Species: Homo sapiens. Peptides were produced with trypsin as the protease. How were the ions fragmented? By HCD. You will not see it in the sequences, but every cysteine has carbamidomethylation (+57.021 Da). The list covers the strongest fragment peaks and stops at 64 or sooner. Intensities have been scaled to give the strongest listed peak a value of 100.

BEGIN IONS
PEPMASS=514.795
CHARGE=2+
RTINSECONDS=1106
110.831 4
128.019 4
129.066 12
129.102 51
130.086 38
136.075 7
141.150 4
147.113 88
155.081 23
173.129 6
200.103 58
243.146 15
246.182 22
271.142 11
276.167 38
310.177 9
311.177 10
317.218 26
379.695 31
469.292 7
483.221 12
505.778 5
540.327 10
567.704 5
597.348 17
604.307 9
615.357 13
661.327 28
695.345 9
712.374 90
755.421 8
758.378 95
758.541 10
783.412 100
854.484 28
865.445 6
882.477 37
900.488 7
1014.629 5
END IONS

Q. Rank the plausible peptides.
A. RLQAAGN(+0.98)AVK, confident, 99%

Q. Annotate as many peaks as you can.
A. 147.113 y1 +K, 246.182 y2 +V, 317.218 y3 +A, 469.292 b4, 540.327 b5 +A, 597.348 b6 +G, 712.374 b7 +N(+0.98), 783.412 b8 +A, 882.477 b9 +V, 129.102 y1-H2O, 130.086 y1-NH3, 695.345 b7-NH3, 865.445 b9-NH3, 755.421 a8, 854.484 a9, 129.066 int(AG), 200.103 int(QA), 271.142 int(QAA)

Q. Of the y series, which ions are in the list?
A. y1, y2 and y3.

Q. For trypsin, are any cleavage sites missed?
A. Cleavage did not occur after R1; the total is 1.

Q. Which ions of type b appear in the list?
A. b4, b5, b6, b7, b8 and b9.